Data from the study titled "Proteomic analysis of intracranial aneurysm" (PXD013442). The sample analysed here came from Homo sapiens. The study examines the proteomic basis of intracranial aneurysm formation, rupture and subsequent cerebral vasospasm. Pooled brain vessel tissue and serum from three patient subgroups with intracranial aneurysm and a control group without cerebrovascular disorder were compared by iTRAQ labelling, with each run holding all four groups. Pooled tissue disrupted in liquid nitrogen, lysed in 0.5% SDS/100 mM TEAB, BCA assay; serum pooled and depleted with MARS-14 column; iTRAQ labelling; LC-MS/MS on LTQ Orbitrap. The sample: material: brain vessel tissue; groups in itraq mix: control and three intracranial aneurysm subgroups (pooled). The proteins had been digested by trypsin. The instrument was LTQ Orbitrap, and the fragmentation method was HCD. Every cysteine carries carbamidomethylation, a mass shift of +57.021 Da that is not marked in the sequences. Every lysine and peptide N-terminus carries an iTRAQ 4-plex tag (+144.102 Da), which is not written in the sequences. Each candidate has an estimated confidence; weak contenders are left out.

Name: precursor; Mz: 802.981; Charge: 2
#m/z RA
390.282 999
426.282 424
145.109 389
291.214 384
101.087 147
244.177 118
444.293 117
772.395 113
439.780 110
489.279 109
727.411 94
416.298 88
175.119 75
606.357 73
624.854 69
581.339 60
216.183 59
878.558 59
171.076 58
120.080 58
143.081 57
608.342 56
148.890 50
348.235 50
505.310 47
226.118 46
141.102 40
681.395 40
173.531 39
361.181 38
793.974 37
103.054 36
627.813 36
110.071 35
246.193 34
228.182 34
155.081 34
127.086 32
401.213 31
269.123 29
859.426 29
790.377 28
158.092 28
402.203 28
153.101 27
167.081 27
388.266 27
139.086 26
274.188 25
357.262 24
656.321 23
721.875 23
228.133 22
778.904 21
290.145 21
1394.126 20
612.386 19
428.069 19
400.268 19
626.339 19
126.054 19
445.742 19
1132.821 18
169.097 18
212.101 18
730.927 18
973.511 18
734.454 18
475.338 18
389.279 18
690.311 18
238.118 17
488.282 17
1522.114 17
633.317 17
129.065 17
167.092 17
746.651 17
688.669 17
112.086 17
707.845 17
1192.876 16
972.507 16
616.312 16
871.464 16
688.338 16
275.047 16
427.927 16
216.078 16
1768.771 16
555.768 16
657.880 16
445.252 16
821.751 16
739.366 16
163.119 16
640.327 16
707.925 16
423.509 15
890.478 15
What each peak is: {"internal-PA-CO": 141.10, "intact tag": 145.11, "internal-PA": 169.10, "a1": 216.18, "b1": 244.18, "y1-NH3": 274.19, "y1": 291.21, "b2": 357.26, "y2": 390.28, "a3": 416.30, "b3-H2O": 426.28, "y5++": 439.78, "b3": 444.29, "y3-NH3": 488.28, "internal-DKT": 489.28, "y3": 505.31, "y8++": 581.34, "y4": 606.36, "b9++": 608.34, "b5": 612.39, "y9++": 624.85, "b10++": 657.88, "y10++": 681.40, "b6": 727.41, "internal-PADKTN[Deamidated]": 772.40, "precursor-H2O++": 793.97, "y5": 878.56}
Shortlist:
* VLSPADKTN[Deamidated]VK (high, 99%)
Mods: deamidation on N9; Monoisotopic mass: 1603.9510 Da; Matched intensity: 65%; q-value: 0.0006; Taxon: Homo sapiens; Precursor neutral mass: 1603.947 Da